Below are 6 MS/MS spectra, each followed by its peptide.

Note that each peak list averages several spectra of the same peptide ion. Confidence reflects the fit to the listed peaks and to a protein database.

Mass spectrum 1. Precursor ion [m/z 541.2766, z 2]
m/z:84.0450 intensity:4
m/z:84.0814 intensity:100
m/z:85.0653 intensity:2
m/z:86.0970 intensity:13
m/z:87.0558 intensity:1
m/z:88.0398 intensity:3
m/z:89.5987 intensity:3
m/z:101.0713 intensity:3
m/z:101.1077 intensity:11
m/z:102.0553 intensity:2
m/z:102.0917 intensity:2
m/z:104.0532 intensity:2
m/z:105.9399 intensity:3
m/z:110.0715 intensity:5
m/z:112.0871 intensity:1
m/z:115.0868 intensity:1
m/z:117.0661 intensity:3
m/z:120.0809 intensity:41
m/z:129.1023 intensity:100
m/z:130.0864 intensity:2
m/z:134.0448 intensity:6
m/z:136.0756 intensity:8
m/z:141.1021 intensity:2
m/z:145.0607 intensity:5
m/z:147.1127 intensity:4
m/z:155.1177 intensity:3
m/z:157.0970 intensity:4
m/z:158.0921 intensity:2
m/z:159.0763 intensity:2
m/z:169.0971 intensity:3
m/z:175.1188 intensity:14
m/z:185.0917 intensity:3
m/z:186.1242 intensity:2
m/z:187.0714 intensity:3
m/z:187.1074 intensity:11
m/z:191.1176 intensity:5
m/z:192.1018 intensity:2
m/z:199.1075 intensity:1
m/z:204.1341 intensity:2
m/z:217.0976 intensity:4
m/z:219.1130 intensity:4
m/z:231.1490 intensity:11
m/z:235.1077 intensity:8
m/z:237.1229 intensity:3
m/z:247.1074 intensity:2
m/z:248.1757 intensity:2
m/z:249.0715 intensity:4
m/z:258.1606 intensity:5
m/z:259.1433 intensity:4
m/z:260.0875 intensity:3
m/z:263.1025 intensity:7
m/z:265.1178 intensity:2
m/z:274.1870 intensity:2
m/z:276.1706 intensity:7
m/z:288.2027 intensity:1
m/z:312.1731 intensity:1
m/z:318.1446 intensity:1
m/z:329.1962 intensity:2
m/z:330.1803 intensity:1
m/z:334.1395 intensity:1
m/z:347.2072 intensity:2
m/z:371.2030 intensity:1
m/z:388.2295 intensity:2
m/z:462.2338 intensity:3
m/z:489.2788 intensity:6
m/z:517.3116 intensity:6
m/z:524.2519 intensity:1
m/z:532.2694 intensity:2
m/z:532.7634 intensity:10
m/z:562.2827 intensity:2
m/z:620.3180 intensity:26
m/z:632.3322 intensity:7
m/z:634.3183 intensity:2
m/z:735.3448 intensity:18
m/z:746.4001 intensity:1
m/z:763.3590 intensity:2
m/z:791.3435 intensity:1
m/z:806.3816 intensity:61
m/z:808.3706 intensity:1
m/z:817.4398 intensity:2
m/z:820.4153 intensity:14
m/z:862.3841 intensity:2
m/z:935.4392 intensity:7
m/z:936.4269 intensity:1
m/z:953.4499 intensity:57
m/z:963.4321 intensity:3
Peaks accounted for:
m/z 175.1188: y1 +R
m/z 274.1870: y2 +V
m/z 388.2295: y3 +N
m/z 489.2788: y4 +T
m/z 620.3180: y5 +M
m/z 735.3448: y6 +D
m/z 806.3816: y7 +A
m/z 953.4499: y8 +F
m/z 276.1706: b2 +KF
m/z 347.2072: b3 +A
m/z 462.2338: b4 +D
m/z 808.3706: b7 +MTN
m/z 158.0921: y1-NH3
m/z 371.2030: y3-NH3
m/z 935.4392: y8-H2O
m/z 936.4269: y8-NH3
m/z 258.1606: b2-H2O
m/z 259.1433: b2-NH3
m/z 329.1962: b3-H2O
m/z 330.1803: b3-NH3
m/z 791.3435: b7-NH3
m/z 101.1077: a1
m/z 248.1757: a2
m/z 532.2694: precursor-H2O++
m/z 532.7634: precursor-NH3++
m/z 159.0763: internal AD-CO
m/z 187.0714: internal AD
m/z 191.1176: internal FA-CO
m/z 219.1130: internal FA
m/z 334.1395: internal FAD
m/z 84.0814: imm K-NH3
m/z 87.0558: imm N
m/z 88.0398: imm D
m/z 104.0532: imm M
m/z 112.0871: imm R-NH3
m/z 120.0809: imm F
Matches:
#1 KFADMTNVR, 99%
Monoisotopic mass: 1080.5386 Da | Bond coverage: 8 of 8 | Order not shown by the fragments: none

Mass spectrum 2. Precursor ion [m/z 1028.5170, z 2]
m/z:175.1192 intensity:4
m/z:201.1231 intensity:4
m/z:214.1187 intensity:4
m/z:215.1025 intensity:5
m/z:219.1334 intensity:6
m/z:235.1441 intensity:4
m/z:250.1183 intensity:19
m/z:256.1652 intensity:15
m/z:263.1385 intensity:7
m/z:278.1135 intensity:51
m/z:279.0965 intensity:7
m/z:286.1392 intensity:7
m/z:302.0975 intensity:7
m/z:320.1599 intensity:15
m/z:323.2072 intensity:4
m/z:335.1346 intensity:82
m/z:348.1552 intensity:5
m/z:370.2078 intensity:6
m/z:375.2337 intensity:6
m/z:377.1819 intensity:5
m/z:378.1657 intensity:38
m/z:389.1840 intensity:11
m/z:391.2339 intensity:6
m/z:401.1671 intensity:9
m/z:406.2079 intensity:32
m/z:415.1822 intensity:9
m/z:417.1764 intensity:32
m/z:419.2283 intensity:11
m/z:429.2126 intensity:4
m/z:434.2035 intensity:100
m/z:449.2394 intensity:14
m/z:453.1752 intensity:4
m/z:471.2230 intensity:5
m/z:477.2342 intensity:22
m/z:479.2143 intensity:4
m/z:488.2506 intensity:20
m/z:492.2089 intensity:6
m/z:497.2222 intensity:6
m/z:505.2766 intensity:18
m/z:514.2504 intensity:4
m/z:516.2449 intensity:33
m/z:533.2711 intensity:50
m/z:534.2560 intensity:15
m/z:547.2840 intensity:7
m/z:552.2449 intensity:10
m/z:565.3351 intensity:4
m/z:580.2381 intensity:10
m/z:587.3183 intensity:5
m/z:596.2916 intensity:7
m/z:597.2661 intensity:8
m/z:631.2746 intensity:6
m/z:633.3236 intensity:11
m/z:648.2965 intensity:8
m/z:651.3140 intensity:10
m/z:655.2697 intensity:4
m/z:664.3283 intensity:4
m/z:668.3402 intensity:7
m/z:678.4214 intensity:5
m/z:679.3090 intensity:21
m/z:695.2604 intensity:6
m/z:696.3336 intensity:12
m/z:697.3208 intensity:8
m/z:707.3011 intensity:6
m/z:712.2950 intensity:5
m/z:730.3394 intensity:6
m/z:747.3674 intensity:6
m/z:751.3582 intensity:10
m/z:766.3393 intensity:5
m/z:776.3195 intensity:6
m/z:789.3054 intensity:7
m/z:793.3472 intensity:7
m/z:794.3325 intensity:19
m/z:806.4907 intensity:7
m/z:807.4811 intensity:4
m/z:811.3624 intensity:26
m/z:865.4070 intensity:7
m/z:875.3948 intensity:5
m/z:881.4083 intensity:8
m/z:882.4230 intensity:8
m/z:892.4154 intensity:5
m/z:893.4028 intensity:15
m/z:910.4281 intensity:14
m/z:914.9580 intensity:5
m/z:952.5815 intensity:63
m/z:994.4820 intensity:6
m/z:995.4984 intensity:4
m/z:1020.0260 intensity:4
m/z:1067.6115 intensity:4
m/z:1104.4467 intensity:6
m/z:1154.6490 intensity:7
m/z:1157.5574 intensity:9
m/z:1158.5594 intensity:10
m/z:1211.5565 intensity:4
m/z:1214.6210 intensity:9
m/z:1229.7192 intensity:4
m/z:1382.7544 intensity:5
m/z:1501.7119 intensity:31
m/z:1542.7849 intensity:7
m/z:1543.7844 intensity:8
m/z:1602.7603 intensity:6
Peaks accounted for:
m/z 952.5815: y8
m/z 1067.6115: y9 +D
m/z 1154.6490: y10 +S
m/z 1382.7544: y12 +DL
m/z 1542.7849: y13 +C[+57.0215]
m/z 286.1392: b3 +IDG
m/z 415.1822: b4 +E
m/z 514.2504: b5 +V
m/z 789.3054: b7 +C[+57.0215]D
m/z 1104.4467: b10 +LSD
m/z 882.4230: b16-H2O++
m/z 201.1231: a2
m/z 1543.7844: y13 iso1
Matches:
#1 IDGEVC[+57.0215]DLSDPPKLELQK, 90%
Monoisotopic mass: 2055.0194 Da | Bond coverage: 8 of 17 | Order not shown by the fragments: I1-G3, P11-K18

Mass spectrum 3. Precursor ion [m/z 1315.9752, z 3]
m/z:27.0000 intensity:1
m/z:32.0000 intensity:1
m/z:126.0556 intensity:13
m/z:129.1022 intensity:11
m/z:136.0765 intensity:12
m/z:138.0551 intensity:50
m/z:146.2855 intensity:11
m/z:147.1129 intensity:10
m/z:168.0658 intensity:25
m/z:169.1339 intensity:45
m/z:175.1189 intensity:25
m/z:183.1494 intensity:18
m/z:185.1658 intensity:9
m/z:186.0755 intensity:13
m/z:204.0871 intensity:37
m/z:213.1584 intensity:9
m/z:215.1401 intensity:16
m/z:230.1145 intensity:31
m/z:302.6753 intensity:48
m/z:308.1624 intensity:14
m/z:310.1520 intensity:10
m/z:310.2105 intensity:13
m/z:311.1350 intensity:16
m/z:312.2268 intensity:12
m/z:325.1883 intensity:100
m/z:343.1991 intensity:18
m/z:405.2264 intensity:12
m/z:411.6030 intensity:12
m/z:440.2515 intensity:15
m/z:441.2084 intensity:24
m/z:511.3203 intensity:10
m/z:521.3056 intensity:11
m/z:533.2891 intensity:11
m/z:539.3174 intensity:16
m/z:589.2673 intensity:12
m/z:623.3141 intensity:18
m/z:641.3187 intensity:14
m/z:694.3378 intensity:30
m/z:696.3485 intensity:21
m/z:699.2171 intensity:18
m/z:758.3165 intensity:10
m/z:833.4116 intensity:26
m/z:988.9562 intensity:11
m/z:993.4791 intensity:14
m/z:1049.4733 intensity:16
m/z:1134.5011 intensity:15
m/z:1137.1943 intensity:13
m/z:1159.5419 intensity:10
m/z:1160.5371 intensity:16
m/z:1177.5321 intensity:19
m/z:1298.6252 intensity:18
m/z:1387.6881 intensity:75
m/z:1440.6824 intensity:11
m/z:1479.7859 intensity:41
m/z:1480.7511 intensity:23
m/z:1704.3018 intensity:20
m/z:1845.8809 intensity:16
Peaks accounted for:
m/z 175.1189: y1 +R
m/z 405.2264: y3 +VM
m/z 533.2891: y4 +Q
m/z 696.3485: y5 +Y
m/z 833.4116: y6 +H
m/z 1049.4733: y8 +SE
m/z 1177.5321: y9 +Q
m/z 589.2673: y9++
m/z 1387.6881: y11 +PI
m/z 694.3378: y11++
m/z 1440.6824: y26++
m/z 1704.3018: y32++
m/z 215.1401: b2 +IT
m/z 343.1991: b3 +Q
m/z 440.2515: b4 +P
m/z 539.3174: b5 +V
m/z 1159.5419: y9-H2O
m/z 1160.5371: y9-NH3
m/z 325.1883: b3-H2O
m/z 521.3056: b5-H2O
m/z 511.3203: a5
m/z 185.1658: internal IV-CO
m/z 213.1584: internal IV
m/z 230.1145: internal TQ
m/z 441.2084: internal PGSAQ
m/z 136.0765: imm Y
Matches:
#1 ITQPVPGSAQSIGSFSN[+0.9840]GC[+57.0215]IVGADTLPIQSEHYQVMR, 90%
Monoisotopic mass: 3944.9037 Da | Bond coverage: 13 of 36 | Order not shown by the fragments: I1-T2, P6-S11, I12-L26, P27-I28, S30-E31, V35-M36

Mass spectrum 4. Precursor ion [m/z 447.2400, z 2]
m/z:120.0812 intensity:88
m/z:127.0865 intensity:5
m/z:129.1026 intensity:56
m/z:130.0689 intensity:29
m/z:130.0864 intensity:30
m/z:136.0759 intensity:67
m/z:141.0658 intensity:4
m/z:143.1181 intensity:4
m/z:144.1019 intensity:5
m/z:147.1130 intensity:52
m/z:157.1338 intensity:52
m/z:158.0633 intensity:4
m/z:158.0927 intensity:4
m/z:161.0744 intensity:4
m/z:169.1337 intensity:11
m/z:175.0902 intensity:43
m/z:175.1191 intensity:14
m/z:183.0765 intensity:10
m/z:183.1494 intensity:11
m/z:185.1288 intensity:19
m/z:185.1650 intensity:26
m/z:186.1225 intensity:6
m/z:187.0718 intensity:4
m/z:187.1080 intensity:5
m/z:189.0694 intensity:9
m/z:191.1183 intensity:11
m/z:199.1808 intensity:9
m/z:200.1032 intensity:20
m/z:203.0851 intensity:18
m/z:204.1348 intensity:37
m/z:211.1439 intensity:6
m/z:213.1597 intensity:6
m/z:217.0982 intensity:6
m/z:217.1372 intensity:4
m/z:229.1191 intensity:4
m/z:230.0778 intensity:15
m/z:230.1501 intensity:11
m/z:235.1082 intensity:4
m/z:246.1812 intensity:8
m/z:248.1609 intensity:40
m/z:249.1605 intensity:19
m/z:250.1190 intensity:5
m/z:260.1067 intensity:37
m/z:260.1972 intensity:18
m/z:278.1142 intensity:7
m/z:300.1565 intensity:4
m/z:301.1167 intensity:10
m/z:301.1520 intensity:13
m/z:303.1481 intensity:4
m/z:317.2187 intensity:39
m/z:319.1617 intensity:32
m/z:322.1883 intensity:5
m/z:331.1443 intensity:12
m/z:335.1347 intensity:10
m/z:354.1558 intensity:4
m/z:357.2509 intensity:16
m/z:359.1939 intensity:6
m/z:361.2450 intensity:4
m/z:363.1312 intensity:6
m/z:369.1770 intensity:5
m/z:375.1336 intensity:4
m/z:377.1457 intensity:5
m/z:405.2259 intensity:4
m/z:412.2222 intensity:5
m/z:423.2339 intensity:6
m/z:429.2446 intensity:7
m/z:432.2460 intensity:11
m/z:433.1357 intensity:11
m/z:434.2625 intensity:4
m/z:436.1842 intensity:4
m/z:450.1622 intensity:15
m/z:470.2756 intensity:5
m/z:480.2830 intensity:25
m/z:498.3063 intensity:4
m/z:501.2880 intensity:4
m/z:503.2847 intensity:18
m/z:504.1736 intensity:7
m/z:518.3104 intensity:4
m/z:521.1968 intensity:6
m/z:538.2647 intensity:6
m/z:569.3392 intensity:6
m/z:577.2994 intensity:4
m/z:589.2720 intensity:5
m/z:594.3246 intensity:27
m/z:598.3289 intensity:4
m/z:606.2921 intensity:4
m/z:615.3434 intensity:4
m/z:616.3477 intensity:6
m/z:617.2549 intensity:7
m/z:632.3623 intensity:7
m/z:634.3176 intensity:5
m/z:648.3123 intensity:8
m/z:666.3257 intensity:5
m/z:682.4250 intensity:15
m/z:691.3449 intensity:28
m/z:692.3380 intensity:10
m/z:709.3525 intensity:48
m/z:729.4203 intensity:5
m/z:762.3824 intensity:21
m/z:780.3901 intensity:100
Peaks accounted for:
m/z 147.1130: y1 +K
m/z 260.1972: y2 +L
m/z 317.2187: y3 +G
m/z 480.2830: y4 +Y
m/z 594.3246: y5 +N
m/z 709.3525: y6 +D
m/z 780.3901: y7 +A
m/z 185.1288: b2 +IA
m/z 300.1565: b3 +D
m/z 129.1026: y1-H2O
m/z 130.0864: y1-NH3
m/z 577.2994: y5-NH3
m/z 691.3449: y6-H2O
m/z 762.3824: y7-H2O
m/z 617.2549: b6-NH3
m/z 157.1338: a2
m/z 301.1167: internal ADN
m/z 335.1347: internal NYG
m/z 450.1622: internal DNYG
m/z 136.0759: imm Y
m/z 692.3380: y6-H2O iso1
Matches:
#1 IADNYGLK, 99%
Monoisotopic mass: 892.4654 Da | Bond coverage: 7 of 7 | Order not shown by the fragments: none

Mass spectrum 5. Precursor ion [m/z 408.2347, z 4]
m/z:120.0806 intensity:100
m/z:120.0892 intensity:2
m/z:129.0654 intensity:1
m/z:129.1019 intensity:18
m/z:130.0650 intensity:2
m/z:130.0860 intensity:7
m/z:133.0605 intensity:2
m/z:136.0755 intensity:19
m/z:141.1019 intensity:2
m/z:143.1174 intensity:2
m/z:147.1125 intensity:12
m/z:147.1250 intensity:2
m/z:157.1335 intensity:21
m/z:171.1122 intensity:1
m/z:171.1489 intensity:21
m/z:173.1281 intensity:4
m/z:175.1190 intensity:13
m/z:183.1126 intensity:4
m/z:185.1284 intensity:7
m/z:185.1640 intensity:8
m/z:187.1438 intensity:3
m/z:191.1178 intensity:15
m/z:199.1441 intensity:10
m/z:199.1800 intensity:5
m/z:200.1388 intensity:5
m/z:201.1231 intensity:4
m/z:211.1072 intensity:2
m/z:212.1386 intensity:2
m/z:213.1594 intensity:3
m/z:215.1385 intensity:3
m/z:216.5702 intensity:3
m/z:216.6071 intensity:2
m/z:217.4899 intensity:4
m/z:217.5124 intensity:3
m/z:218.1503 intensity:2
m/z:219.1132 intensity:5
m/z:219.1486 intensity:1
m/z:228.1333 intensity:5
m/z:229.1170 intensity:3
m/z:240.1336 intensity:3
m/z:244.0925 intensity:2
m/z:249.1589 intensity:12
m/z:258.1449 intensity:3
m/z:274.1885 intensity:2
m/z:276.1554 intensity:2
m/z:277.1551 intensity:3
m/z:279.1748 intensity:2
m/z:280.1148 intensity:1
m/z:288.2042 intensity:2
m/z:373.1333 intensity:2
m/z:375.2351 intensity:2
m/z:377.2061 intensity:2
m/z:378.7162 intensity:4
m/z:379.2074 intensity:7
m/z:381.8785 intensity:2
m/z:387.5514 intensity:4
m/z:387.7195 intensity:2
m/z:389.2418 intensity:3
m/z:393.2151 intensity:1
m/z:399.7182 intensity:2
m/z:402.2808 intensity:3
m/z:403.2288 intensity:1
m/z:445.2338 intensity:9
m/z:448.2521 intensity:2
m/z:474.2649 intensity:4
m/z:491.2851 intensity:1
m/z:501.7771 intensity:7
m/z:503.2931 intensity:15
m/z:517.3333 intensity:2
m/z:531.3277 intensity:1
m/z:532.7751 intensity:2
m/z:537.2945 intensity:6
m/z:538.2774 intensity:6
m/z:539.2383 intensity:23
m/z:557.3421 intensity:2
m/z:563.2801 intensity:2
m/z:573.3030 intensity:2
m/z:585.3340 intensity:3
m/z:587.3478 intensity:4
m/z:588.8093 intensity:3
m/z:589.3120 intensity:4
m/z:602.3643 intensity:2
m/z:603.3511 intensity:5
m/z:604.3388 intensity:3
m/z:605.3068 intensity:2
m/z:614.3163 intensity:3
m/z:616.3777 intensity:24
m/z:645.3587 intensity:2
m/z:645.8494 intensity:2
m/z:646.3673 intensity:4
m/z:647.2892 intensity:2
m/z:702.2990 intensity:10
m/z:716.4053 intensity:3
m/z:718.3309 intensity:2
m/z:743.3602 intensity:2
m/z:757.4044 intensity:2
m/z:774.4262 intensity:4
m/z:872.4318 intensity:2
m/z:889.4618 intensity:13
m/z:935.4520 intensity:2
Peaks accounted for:
m/z 175.1190: y1 +R
m/z 448.2521: y4 +TTA
m/z 563.2801: y5 +D
m/z 935.4520: y8 +DEK
m/z 588.8093: y10++ +LK
m/z 645.3587: y11++ +I
m/z 228.1333: b2 +IN
m/z 211.1072: b2-NH3
m/z 200.1388: a2
m/z 645.8494: y11++ iso1
Matches:
#1 INLILKDEKDTTAR, 90%
Monoisotopic mass: 1628.9097 Da | Bond coverage: 7 of 13 | Order not shown by the fragments: I1-N2, L5-K6, D7-K9, T11-A13

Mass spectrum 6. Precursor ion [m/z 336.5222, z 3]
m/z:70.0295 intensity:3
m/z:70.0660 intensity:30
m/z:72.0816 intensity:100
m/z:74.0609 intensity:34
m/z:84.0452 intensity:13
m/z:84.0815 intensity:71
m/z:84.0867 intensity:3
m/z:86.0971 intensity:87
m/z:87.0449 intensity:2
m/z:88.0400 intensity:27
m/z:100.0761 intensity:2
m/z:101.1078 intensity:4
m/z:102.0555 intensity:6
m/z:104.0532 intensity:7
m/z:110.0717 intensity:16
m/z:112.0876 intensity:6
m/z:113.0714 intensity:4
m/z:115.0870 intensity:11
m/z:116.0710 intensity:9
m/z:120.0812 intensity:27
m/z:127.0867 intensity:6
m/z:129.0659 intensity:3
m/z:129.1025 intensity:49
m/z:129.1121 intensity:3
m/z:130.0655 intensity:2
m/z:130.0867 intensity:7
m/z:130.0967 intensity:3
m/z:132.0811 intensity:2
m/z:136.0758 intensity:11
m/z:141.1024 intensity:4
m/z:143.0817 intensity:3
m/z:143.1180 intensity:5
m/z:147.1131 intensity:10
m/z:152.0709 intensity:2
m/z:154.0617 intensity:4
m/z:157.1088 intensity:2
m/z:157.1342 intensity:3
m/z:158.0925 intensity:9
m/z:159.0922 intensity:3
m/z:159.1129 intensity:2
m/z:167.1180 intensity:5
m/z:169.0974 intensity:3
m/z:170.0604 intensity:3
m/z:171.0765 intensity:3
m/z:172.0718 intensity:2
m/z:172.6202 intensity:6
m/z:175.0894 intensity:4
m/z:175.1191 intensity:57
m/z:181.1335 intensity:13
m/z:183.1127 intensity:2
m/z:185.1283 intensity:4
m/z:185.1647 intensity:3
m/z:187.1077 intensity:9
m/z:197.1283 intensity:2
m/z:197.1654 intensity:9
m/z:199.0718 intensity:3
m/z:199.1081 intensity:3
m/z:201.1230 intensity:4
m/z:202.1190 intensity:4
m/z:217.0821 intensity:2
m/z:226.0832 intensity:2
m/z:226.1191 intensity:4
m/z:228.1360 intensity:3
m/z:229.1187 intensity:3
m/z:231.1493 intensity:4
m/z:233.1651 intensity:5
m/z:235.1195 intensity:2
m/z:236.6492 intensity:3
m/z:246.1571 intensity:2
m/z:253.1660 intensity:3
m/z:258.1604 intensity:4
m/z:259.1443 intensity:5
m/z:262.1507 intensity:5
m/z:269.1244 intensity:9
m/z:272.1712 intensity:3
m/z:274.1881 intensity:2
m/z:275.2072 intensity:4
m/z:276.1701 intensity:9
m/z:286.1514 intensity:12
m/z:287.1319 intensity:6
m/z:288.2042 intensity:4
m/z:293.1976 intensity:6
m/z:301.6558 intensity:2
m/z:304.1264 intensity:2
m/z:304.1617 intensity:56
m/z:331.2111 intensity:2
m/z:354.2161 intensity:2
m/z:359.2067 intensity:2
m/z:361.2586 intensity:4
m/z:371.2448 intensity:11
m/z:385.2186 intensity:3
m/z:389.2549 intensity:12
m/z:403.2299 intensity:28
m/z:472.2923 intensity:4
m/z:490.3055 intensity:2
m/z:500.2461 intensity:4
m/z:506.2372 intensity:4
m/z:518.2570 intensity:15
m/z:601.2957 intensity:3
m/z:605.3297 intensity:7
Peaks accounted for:
m/z 175.1191: y1 +R
m/z 304.1617: y2 +E
m/z 403.2299: y3 +V
m/z 202.1190: y3++
m/z 518.2570: y4 +D
m/z 276.1701: b2 +KF
m/z 389.2549: b3 +I
m/z 490.3055: b4 +T
m/z 605.3297: b5 +D
m/z 157.1088: y1-H2O
m/z 158.0925: y1-NH3
m/z 286.1514: y2-H2O
m/z 287.1319: y2-NH3
m/z 385.2186: y3-H2O
m/z 500.2461: y4-H2O
m/z 601.2957: y5-H2O
m/z 258.1604: b2-H2O
m/z 259.1443: b2-NH3
m/z 371.2448: b3-H2O
m/z 472.2923: b4-H2O
m/z 236.6492: b4-H2O++
m/z 101.1078: a1
m/z 361.2586: a3
m/z 199.0718: internal TD-H2O
m/z 201.1230: internal VE-CO
m/z 217.0821: internal TD
m/z 229.1187: internal VE
m/z 72.0816: imm V
m/z 74.0609: imm T
m/z 84.0452: imm E-H2O
m/z 84.0815: imm K-NH3
m/z 86.0971: imm L/I
m/z 88.0400: imm D
m/z 102.0555: imm E
m/z 112.0876: imm R-NH3
m/z 120.0812: imm F
m/z 129.1121: imm R
Matches:
#1 KFITDVER, 99%
Monoisotopic mass: 1006.5447 Da | Bond coverage: 6 of 7 | Order not shown by the fragments: K1-F2

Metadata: The sample comes from Escherichia coli. MS2 fragmentation method: HCD.